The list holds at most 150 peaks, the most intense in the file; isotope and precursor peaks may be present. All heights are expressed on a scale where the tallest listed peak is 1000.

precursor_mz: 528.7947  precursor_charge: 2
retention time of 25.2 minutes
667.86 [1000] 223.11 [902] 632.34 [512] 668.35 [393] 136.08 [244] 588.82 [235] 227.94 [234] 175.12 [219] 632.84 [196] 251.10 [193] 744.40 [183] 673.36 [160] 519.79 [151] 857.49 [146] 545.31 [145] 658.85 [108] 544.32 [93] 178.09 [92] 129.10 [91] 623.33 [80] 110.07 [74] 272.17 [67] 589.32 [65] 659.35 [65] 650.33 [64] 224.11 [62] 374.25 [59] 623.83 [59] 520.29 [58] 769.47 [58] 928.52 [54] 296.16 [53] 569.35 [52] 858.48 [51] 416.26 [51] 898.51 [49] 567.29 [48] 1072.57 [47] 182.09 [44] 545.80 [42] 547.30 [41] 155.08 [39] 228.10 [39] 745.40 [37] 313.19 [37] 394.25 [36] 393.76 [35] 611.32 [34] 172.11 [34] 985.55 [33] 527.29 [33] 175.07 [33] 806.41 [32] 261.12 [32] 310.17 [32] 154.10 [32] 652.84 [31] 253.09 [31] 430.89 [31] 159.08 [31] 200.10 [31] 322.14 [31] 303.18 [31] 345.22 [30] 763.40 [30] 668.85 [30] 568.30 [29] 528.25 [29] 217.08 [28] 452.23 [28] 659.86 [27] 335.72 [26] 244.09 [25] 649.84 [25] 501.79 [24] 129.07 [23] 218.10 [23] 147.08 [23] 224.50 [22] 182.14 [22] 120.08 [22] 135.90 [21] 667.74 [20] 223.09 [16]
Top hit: QALAEQLQR (prob. 0.99)
Calculated monoisotopic mass: 1055.5724 Da
Precursor mass error: +2.4 ppm
Matched intensity: 18%
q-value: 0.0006
Interpreted peaks:
- y(1), 175.12
- y(2), 303.18
- y(3), 416.26
- y(4), 544.32
- y(5), 673.36
- y(6), 744.40
- y(7), 857.49
- y(8), 928.52
- b(2), 200.10
- b(3), 313.19
- b(2)-H2O, 182.09
- b(3)-NH3, 296.16
- a(2), 172.11
- precursor-H2O++, 519.79
- precursor-H2O++ 13C, 520.29
- y(6) 13C, 745.40

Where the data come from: Species listed for the study: Mus musculus and Heterocephalus glaber. Sample details: extract: in-gel tryptic digest. The digest was prepared with trypsin. Instrument used: Orbitrap Exploris 480. Fragmentation used: HCD.